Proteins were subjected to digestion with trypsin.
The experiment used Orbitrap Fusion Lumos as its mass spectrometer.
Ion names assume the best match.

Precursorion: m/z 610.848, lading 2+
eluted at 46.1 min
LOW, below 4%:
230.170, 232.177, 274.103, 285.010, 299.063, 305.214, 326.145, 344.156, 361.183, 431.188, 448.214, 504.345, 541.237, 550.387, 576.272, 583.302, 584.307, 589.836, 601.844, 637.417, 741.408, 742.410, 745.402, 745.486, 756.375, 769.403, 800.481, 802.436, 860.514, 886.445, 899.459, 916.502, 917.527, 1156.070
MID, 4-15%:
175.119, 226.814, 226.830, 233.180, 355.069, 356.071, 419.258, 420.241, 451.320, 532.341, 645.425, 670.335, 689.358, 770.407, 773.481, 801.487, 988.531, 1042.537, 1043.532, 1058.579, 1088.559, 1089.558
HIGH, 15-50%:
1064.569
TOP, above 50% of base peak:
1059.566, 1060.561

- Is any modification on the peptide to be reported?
  The answer is yes: a TMTpro tag on the N-terminus.

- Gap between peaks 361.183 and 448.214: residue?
  The gap amounts to 87.031; the matching residue is serine (S) at residue mass 87.032.

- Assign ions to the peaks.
  175.119: y1, 361.183: y3, 448.214: y4, 576.272: y5, 689.358: y6, 802.436: y7, 419.258: b1, 532.341: b2, 645.425: b3, 773.481: b4, 860.514: b5, 344.156: y3-NH3, 431.188: y4-NH3, 504.345: a2, 745.486: a4, 601.844: parent-H2O^2+, 305.214: tag ion

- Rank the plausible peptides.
  (+304.21)-NILQSGER [firm, 99%]